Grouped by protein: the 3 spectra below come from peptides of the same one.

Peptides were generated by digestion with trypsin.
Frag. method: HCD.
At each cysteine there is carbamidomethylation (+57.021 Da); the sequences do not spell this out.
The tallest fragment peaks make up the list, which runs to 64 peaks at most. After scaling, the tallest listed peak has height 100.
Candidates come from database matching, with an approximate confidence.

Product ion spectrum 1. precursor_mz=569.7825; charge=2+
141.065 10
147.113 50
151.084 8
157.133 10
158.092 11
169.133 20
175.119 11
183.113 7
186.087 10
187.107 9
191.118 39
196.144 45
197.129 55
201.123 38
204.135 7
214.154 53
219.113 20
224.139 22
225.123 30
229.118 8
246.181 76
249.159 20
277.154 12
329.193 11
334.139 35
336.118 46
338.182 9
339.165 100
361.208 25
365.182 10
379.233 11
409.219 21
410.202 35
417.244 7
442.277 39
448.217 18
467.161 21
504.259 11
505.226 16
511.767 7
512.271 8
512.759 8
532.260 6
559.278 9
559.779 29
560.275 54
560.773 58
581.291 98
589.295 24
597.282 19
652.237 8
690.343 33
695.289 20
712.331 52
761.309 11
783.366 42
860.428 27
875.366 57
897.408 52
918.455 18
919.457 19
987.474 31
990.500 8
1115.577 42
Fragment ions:
- 339.17: b3-NH3
- 581.29: y5
- 246.18: y2
- 560.77: precursor-H2O++
- 875.37: b8-H2O
- 214.15: a2
- 712.33: y6
- 897.41: y8
- 147.11: y1
- 336.12: GYD internal
- 783.37: y7
- 410.20: b4-NH3
- 225.12: b2-NH3
- 361.21: y3
- 224.14: b2-H2O
- 467.16: MGYD internal
- 409.22: b4-H2O
- 597.28: b6-H2O
- 158.09: NA-CO internal
- 186.09: NA internal
- 338.18: b3-H2O
Hits:
#1 QLNAMGYDVK | secure, 99%

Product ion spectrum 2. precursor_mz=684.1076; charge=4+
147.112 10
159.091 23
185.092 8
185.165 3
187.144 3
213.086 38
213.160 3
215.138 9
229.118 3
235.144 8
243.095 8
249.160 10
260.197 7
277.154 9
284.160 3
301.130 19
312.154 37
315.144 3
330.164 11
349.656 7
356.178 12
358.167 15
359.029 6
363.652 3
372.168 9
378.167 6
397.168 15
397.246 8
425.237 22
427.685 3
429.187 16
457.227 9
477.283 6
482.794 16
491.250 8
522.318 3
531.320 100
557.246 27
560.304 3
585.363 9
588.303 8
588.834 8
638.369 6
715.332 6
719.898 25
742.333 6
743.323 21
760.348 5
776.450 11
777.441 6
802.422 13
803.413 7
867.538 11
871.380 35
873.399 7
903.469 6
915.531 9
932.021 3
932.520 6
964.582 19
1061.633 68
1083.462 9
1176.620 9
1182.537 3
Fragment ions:
- 531.32: y10++
- 1061.63: y10
- 213.09: PD internal
- 312.15: PDV internal
- 871.38: b6
- 557.25: b4
- 719.90: y13++
- 159.09: immonium W
- 425.24: PDVL internal
- 743.32: b5
- 301.13: b2
- 964.58: y9
- 482.79: y9++
- 429.19: b3
- 776.45: y14++
- 867.54: y8
- 147.11: y1
- 249.16: LY-CO internal
- 585.36: y5
- 372.17: b5++
- 277.15: LY internal
- 1083.46: b8
- 588.83: y11++
- 397.25: y7-NH3++
- 588.30: PDVLY internal
- 491.25: DVLY internal
- 185.09: PD-CO internal
- 260.20: y2
- 638.37: y12++
- 378.17: YVD internal
- 477.28: PPGPK internal
- 715.33: a5
- 932.52: y17++ M+1
- 229.12: EV internal
- 185.17: VL-CO internal
- 1182.54: b9
- 315.14: QW internal
- 213.16: VL internal
- 427.69: b6-NH3++
- 522.32: y10-H2O++
- 363.65: b5-NH3++
- 932.02: y17++
Hits:
#1 YHQQWQPDVLYVDPPGPKPEVLK | secure, 99%

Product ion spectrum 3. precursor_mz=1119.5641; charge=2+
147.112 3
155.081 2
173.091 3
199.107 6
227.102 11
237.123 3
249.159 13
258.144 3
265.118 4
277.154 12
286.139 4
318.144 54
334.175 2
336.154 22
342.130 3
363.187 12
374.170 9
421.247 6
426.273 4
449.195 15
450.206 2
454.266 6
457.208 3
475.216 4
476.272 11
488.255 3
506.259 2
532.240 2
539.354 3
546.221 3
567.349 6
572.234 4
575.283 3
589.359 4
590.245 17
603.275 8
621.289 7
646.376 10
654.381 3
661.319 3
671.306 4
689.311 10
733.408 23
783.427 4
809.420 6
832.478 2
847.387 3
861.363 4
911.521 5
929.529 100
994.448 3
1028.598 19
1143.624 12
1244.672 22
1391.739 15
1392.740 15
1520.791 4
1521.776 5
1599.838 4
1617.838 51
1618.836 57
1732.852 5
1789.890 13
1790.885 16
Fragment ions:
- 929.53: y9
- 1618.84: y15 M+1
- 318.14: b3-H2O
- 1617.84: y15
- 733.41: y7
- 336.15: b3
- 1244.67: y12
- 1028.60: y10
- 590.25: PEFTD internal
- 1790.89: y17 M+1
- 1392.74: y13 M+1
- 1391.74: y13
- 249.16: YL-CO internal
- 1789.89: y17
- 1143.62: y11
- 363.19: y3
- 277.15: YL internal
- 476.27: y4
- 227.10: PE internal
- 646.38: y6
- 689.31: PEFTDV internal
- 374.17: PEF internal
- 603.28: b6-H2O
- 621.29: b6
- 199.11: PE-CO internal
- 809.42: y15++
- 567.35: PVSGLL internal
- 454.27: PVSGL internal
- 911.52: y9-H2O
- 1732.85: y16
- 1520.79: y14
- 475.22: PEFT internal
- 265.12: TY internal
- 1599.84: y15-H2O
- 286.14: LGD internal
- 589.36: y5
- 488.26: b5-H2O
- 147.11: y1
- 847.39: b8
- 258.14: y2-H2O
- 237.12: TY-CO internal
- 994.45: b9
- 173.09: b2
- 342.13: DPE internal
- 334.18: YLG internal
- 832.48: y8
- 506.26: b5
- 155.08: b2-H2O
Hits:
#1 ATYLGDPEFTDVPVSGLLSEK | secure, 99%

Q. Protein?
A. Glutathione hydrolase proenzyme (ggt, Q6MHR2, Bdellovibrio bacteriovorus).

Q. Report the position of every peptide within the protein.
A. ATYLGDPEFTDVPVSGLLSEK (336-356), YHQQWQPDVLYVDPPGPKPEVLK (512-534), QLNAMGYDVK (535-544).

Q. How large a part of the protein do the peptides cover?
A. The sequence coverage is 54 of 577 residues, equal to 9%.